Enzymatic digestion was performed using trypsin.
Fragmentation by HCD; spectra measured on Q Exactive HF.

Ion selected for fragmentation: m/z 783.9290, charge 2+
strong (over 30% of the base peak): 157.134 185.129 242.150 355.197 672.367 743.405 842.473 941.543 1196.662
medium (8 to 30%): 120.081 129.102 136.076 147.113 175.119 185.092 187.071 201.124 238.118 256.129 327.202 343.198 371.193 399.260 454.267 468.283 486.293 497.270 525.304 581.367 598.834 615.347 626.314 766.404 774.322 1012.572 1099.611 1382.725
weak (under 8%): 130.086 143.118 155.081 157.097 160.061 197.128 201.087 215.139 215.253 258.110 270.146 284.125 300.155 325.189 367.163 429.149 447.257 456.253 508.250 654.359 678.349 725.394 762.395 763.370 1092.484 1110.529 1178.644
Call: ALGEPSAVVAGPAGTAAK - 99%
Bond coverage: 12 of 17
Peaks accounted for:
mz,ion
129.102,y1-H2O
130.086,y1-NH3
147.113,y1
155.081,int(GP)
157.097,int(PS-CO)
157.134,a2
185.092,int(PS)
185.129,b2
187.071,int(GE)
201.124,y2-NH3
238.118,int(PSA-H2O)
242.150,b3
256.129,int(PSA)
284.125,int(GEP)
300.155,int(LGE)
325.189,int(VAGP)
327.202,int(VVAG)
343.198,a4
355.197,int(PSAV)
371.193,b4
447.257,y5
454.267,int(PSAVV)
525.304,int(PSAVVA)
598.834,y14++
615.347,y7
626.314,b7
654.359,y8-H2O
672.367,y8
743.405,y9
842.473,y10
941.543,y11
1012.572,y12
1099.611,y13
1178.644,y14-H2O
1196.662,y14
1382.725,y16